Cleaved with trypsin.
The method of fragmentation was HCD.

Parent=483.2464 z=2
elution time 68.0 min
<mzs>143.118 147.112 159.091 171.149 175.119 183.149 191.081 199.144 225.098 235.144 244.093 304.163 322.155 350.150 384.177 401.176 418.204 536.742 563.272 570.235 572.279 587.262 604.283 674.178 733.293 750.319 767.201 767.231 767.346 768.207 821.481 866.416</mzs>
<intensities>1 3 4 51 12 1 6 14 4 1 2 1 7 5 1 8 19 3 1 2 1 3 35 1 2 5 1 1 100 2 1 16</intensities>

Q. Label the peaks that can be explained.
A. 175.12 = y1 +R, 304.16 = y2 +E, 418.20 = y3 +N, 604.28 = y4 +W, 767.35 = y5 +Y, 384.18 = y5(2+), 866.42 = y6 +V, 199.14 = b2 +VV, 401.18 = y3-NH3, 587.26 = y4-NH3, 750.32 = y5-NH3, 171.15 = a2, 244.09 = internal-NE, 322.16 = internal-YW-CO, 350.15 = internal-YW, 159.09 = Imm-W

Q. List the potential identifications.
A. VVYWNER
ID confidence: 99%
Next best: none in contention

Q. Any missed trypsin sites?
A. None.